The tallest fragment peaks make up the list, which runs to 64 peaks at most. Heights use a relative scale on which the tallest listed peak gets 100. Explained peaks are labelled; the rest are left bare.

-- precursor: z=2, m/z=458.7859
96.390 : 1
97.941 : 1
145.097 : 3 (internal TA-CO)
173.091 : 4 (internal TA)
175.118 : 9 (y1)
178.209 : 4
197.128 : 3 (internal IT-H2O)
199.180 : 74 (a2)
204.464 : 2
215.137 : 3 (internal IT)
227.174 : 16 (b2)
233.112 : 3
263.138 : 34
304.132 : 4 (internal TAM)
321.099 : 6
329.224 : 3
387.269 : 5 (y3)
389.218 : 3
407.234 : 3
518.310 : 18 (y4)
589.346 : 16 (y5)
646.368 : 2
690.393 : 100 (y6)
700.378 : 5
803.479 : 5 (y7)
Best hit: LITAMIVR
Probability: 0.99
Modifications: none
Chemical formula: C41H77N11O10S
Calculated mass: 915.5576 Da
Precursor mass error: -0.3 ppm
Share of listed intensity explained: 80%
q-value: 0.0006
Organism: Mycolicibacterium smegmatis
Neutral mass: 915.557 Da

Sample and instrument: The biological material was derived from Mycolicibacterium smegmatis. Protein digestion was performed with trypsin. Acquisition details: instrument Orbitrap Fusion Lumos, fragmentation HCD.